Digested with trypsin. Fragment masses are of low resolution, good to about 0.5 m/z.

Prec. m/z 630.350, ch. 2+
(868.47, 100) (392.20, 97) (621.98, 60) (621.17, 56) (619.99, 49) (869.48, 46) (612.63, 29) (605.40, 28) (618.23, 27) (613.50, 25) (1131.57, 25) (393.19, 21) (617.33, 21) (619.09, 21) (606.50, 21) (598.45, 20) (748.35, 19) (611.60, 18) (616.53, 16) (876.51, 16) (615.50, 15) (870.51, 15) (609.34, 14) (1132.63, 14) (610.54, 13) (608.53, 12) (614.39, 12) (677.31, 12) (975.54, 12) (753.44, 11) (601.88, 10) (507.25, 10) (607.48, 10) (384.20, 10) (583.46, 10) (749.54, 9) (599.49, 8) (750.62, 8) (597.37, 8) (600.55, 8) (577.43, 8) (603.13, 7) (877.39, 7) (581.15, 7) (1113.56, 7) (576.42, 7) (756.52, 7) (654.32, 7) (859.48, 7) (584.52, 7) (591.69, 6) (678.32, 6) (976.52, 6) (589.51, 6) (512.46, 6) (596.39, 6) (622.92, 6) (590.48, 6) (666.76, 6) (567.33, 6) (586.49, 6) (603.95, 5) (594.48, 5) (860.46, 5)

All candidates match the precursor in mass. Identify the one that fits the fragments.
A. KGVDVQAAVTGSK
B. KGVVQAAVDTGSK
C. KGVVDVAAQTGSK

B; KGVVQAAVDTGSK. Matched ions (b and y): 6 for A, 15 for B and 9 for C.

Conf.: 99%
Assignments: b4 at 384.20 | y4 at 392.20 | y4 iso1 at 393.19 | y5 at 507.25 | b6 at 583.46 | p-H2O²⁺ at 621.17 | b7 at 654.32 | y7 at 677.31 | y7 iso1 at 678.32 | y8 at 748.35 | y8 iso1 at 749.54 | b8 at 753.44 | y9-NH3 at 859.48 | b9 at 868.47 | b9 iso1 at 869.48 | y9 at 876.51 | y9 iso1 at 877.39 | y10 at 975.54 | y10 iso1 at 976.52 | y12 at 1131.57 | y12 iso1 at 1132.63